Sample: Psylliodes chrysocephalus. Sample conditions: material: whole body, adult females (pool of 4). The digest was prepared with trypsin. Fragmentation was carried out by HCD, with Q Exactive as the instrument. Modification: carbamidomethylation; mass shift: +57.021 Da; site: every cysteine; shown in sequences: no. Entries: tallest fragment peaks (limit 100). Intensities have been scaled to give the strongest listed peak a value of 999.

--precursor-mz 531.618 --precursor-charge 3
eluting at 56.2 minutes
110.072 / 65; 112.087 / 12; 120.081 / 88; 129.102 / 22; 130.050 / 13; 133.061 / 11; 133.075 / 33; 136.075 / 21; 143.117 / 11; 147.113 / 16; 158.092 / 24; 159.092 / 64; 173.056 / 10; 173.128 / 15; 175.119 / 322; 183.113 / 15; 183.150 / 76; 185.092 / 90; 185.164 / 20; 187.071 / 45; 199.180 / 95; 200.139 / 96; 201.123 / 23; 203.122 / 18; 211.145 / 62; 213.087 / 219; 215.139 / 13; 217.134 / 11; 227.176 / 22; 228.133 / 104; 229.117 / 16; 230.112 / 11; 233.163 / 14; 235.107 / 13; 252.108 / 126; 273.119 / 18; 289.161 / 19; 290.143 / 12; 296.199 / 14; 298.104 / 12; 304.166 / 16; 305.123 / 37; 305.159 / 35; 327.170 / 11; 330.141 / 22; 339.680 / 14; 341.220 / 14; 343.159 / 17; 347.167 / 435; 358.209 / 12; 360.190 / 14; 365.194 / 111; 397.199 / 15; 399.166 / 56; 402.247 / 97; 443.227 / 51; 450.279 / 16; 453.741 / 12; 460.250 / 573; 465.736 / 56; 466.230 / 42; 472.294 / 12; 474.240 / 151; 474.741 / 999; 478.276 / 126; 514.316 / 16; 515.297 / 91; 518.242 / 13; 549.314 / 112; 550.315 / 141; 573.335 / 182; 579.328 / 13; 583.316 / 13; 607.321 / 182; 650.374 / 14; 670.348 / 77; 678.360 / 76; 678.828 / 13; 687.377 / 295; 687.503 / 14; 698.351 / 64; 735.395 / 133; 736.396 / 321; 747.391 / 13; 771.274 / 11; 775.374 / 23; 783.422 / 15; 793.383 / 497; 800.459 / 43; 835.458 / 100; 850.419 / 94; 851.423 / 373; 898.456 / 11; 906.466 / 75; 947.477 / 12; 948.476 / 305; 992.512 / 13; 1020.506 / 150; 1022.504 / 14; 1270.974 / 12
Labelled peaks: y4 at 460.250, b7 at 793.383, y3 at 347.167, y1 at 175.119, y6 at 687.377, b5 at 607.321, y5 at 573.335, b9 at 1020.506, b4 at 478.276, b2 at 252.108, b3 at 365.194, int. NL at 228.133, int. NL-CO at 200.139, int. LL-CO at 199.180, y6-NH3 at 670.348, b6 at 678.360, b8 at 906.466, imm H at 110.072, y4-NH3 at 443.227, int. AD at 187.071, y7 at 800.459, y1-NH3 at 158.092, int. DI-CO at 201.123, b7-H2O at 775.374, int. LL at 227.176, y3-NH3 at 330.141, y2-NH3 at 273.119, int. DIN at 343.159, b5++ at 304.166, int. DI at 229.117, a4 at 450.279, b7++ at 397.199, y7-NH3 at 783.422, int. NLL at 341.220, b6++ at 339.680, a5 at 579.328, a9 at 992.512, b8++ at 453.741, imm R-NH3 at 112.087, y2 at 290.143, y8-NH3 at 898.456, int. GD at 173.056
ID: HNLLEADINILGDR
P(correct): 99%
Mods: none | Elemental formula: C68H113N21O23 | Monoisotopic mass: 1591.8318 Da | Source protein: Spectrin beta chain (PSYICH_LOCUS1264, A0A9P0CIG6) | Neutral mass: 1591.832 Da | Residues whose order the peaks leave open: H1-N2
Probably co-isolated: IPDWFLNR (2+, m/z 530.78): b2 at 211.145, y2 at 289.161, y3 at 402.247, y4 at 549.314, y5 at 735.395, y6 at 850.419, y7 at 947.477